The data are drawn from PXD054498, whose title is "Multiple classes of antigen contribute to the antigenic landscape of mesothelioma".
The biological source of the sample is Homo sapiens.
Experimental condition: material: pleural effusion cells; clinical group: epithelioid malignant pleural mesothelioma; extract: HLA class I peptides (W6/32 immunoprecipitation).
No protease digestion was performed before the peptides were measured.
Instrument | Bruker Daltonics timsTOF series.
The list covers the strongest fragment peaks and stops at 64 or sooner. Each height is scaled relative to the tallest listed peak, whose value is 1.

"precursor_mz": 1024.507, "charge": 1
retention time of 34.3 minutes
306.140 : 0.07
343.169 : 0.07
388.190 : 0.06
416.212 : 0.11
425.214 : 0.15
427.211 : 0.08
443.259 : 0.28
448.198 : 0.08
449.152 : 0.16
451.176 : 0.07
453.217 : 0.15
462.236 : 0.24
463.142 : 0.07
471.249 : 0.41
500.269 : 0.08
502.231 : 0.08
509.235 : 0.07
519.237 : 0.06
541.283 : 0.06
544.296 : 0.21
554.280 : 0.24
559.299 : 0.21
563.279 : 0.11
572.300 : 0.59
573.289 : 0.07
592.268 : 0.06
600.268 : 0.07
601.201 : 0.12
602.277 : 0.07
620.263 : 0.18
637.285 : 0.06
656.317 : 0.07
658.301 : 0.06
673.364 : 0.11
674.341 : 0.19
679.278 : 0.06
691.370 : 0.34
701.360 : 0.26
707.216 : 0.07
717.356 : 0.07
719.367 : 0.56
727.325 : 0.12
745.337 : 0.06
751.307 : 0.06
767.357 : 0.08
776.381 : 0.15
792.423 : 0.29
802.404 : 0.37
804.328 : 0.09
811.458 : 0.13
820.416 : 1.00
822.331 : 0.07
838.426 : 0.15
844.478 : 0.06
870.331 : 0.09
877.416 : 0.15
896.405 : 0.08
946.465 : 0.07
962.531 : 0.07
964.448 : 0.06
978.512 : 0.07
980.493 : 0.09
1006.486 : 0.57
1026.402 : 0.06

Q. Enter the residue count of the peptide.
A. It contains 9 residues.

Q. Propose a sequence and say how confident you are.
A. KEGGVTFTW
ID confidence: 99%

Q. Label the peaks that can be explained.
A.
* 306.140 = y2
* 453.217 = y3
* 554.280 = y4
* 767.357 = y7
* 896.405 = y8
* 471.249 = b5
* 572.300 = b6
* 719.367 = b7
* 820.416 = b8
* 701.360 = b7-H2O
* 802.404 = b8-H2O
* 443.259 = a5
* 691.370 = a7
* 792.423 = a8
* 1006.486 = prec-H2O